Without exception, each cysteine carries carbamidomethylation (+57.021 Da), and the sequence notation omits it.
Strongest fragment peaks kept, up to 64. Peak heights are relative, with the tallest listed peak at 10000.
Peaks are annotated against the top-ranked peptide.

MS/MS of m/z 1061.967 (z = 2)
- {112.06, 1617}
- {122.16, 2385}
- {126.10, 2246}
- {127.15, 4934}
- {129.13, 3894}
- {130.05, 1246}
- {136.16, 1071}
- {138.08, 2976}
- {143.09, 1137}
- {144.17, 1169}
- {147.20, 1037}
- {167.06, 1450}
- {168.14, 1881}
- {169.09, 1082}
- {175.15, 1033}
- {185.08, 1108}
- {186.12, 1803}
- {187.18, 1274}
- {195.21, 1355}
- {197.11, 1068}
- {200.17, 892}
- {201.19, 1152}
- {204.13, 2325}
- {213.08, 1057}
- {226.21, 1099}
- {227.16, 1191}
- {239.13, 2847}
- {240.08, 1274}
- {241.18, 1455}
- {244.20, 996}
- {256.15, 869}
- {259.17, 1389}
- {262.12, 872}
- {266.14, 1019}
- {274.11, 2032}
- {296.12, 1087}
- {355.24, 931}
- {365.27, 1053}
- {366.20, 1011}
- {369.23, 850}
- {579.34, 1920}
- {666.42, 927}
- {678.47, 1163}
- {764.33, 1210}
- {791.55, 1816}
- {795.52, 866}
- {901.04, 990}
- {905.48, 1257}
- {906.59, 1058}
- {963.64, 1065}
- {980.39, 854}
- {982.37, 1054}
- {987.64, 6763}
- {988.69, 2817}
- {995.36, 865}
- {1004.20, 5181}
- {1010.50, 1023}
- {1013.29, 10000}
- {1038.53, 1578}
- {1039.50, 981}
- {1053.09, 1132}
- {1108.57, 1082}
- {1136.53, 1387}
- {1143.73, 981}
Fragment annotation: 175.15 (y1), 262.12 (y2), 579.34 (y5), 678.47 (y6), 791.55 (y7), 987.64 (y9), 1143.73 (y11), 239.13 (b2), 296.12 (b3), 764.33 (b7), 980.39 (b9), 1136.53 (b11), 244.20 (y2-H2O), 365.27 (b4-H3PO4), 666.42 (b7-H3PO4), 1038.53 (b11-H3PO4), 1013.29 (parent-H3PO4 2+), 1053.09 (parent-H2O 2+), 988.69 (y9 13C), 1039.50 (b11-H3PO4 13C)
Likeliest peptide: HTGS(+79.97)GEDESGVPVLVTSESR
Conf.: fairly confident
Chemical formula: C83H136N25O38P | Share of listed intensity explained: 38% | Cleavages seen: 10 of 19 | Protein match: Ankyrin-2 (ANK2, Q01484) | Organism: Homo sapiens | Neutral mass: 2121.919 Da | Order taken from the database: H1-T2, S4-D7, E8-S9, G10-V11, P12-V13, T16-E18

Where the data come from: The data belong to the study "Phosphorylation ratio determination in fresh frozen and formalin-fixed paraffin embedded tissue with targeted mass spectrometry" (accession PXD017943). The sample comes from Homo sapiens. Mass spectrometer used: Orbitrap Fusion Lumos. Low-resolution MS/MS; allow 0.5 m/z on fragment masses.